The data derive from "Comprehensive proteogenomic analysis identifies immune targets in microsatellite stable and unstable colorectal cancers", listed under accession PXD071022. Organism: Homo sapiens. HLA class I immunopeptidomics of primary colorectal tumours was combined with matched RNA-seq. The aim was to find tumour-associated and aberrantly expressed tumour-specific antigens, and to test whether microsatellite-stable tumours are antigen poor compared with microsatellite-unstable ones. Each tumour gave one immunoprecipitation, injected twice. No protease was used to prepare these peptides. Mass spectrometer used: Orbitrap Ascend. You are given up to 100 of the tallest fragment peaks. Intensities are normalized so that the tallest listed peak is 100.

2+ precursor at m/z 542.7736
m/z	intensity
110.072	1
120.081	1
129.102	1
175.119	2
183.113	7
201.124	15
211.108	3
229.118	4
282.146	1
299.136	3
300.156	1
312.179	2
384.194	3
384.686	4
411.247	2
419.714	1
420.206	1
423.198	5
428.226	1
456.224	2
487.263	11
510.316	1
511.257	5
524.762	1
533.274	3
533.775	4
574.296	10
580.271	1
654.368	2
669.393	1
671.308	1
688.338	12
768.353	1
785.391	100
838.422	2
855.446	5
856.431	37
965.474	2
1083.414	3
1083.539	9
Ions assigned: {"175.119": "y1", "487.263": "y4", "574.296": "y5", "688.338": "y6", "785.391": "y7", "856.431": "y8", "229.118": "b2", "300.156": "b3", "511.257": "b5", "671.308": "y6-NH3", "384.194": "y7-H2O²⁺", "384.686": "y7-NH3²⁺", "838.422": "y8-H2O", "419.714": "y8-H2O²⁺", "420.206": "y8-NH3²⁺", "211.108": "b2-H2O", "282.146": "b3-H2O", "580.271": "b6-H2O", "201.124": "a2", "299.136": "int(PNS)"}
Peptide: EVAPNSPSQR, confident, 99%
Mods: none; Molecular formula: C44H73N15O17; Precursor error: +1.6 ppm; Share of listed intensity explained: 80%; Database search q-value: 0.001; Source protein: Serine protease HTRA3 (HTRA3, P83110); Protein positions: 390-399; Taxon: Homo sapiens
Probably mixed in: EVSNGSVVHR [z=2] - y2 312.179, y3 411.247, y4 510.316, y6 654.368, y8 855.446